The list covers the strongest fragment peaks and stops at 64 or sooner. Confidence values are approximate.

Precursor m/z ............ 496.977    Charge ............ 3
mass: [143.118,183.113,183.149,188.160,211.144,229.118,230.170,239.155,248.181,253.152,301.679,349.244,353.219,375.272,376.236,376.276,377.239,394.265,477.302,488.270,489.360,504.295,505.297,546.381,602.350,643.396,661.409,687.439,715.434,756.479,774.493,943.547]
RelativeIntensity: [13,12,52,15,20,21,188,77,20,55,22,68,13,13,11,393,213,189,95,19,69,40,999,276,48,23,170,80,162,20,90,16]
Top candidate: [TMT6plex]-FQPLLDGLK[TMT6plex]
Match probability: 0.99
Formula: C65[13C]8H119N13[15N]2O17
Share of listed intensity explained: 86%
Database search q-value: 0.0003
Precursor neutral mass: 1487.909 Da
Order not shown by the fragments: none
Identified fragments: PL-CO internal 183.149; PL internal 211.144; LD internal 229.118; tag ion 230.170; a1 349.244; y1 376.276; b1 377.239; a2 477.302; b2-NH3 488.270; y2 489.360; b2 505.297; y3 546.381; b3 602.350; y4-H2O 643.396; y4 661.409; a4 687.439; b4 715.434; y5-H2O 756.479; y5 774.493; b6 943.547

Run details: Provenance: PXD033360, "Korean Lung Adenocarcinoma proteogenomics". The sample comes from Homo sapiens. Recorded for this sample: material: lung tissue; clinical group: never-smoker lung adenocarcinoma without EGFR or ALK alteration; extract: tryptic peptides, high-pH reversed-phase fraction, global proteome; fraction: 23. Digest: trypsin. Tandem mass spectra were obtained on Q Exactive by means of HCD fragmentation.